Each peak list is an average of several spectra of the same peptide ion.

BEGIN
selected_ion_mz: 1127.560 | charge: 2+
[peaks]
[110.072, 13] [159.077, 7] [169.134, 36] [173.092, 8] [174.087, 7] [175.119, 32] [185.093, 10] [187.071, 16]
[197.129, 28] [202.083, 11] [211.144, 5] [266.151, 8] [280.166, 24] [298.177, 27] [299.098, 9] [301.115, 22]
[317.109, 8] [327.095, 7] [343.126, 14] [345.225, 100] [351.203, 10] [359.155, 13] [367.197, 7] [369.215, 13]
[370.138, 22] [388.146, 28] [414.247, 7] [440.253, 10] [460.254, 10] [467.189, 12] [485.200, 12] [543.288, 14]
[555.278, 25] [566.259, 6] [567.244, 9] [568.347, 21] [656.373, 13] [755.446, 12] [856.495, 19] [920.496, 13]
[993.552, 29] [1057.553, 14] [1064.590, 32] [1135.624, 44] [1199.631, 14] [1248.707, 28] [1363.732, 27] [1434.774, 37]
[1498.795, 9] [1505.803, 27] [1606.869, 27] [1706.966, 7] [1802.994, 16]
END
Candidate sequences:
1) ADNSPVTAADIAAHTVIM[Oxidation]DGLR 99%
Modified residues: oxidation on M18
Chemical formula: C94H156N28O34S
Protein: 3'(2'),5'-bisphosphate nucleotidase CysQ (cysQ, P22255)
Fragment assignments: 110.07 H immonium; 159.08 a(2); 175.12 y(1); 187.07 b(2); 280.17 internal PVT-H2O; 298.18 internal PVT; 299.10 internal DNS-H2O; 301.12 b(3); 317.11 internal DNS; 345.23 y(3); 359.16 internal TAAD; 369.22 internal PVTA; 370.14 b(4)-H2O; 388.15 b(4); 440.25 internal PVTAA; 460.25 y(4); 467.19 b(5)-H2O; 485.20 b(5); 543.29 y(5)-CH4SO; 555.28 internal PVTAAD; 566.26 b(6)-H2O; 567.24 b(6)-NH3; 656.37 y(6)-CH4SO; 755.45 y(7)-CH4SO; 856.50 y(8)-CH4SO; 920.50 y(8); 993.55 y(9)-CH4SO; 1057.55 y(9); 1064.59 y(10)-CH4SO; 1135.62 y(11)-CH4SO; 1199.63 y(11); 1248.71 y(12)-CH4SO; 1363.73 y(13)-CH4SO; 1434.77 y(14)-CH4SO; 1498.80 y(14); 1505.80 y(15)-CH4SO; 1606.87 y(16)-CH4SO; 1802.99 y(18)-CH4SO

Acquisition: Sample organism: Escherichia coli. The peptide ions were fragmented by HCD.